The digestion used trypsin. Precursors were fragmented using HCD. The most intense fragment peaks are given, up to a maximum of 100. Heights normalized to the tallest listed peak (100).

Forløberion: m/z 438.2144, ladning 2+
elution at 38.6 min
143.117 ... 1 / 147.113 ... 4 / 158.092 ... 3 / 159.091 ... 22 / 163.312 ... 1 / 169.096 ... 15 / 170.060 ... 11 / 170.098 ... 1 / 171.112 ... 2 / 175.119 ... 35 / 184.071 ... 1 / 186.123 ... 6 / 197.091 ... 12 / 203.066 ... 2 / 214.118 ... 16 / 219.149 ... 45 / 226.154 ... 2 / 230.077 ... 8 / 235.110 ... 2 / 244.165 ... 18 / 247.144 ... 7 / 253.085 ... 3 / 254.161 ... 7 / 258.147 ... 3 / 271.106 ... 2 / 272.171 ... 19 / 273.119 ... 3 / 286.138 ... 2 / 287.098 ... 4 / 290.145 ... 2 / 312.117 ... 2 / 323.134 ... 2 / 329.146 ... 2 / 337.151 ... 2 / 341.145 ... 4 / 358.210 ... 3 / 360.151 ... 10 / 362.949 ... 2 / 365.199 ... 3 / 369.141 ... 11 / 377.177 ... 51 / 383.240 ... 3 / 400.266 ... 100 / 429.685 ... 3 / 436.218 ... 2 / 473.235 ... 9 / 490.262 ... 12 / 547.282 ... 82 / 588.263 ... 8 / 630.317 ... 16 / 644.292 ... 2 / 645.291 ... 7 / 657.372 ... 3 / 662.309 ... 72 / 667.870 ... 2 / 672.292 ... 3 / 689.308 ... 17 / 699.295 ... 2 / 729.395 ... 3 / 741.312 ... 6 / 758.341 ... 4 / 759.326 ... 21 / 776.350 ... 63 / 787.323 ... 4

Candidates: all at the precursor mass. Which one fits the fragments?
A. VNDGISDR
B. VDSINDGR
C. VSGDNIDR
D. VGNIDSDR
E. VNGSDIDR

The answer is A, VNDGISDR.

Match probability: 99%
Peak assignments:
143.117,internal GI-CO
158.092,y1-NH3
171.112,internal GI
175.119,y1
186.123,a2
197.091,b2-NH3
203.066,internal SD
214.118,b2
230.077,internal ND
258.147,internal GIS
273.119,y2-NH3
286.138,internal DGI
287.098,internal NDG
290.145,y2
312.117,b3-NH3
329.146,b3
360.151,y3-NH3
369.141,b4-NH3
377.177,y3
473.235,y4-NH3
490.262,y4
547.282,y5
644.292,y6-H2O
662.309,y6
758.341,y7-H2O
759.326,y7-NH3
776.350,y7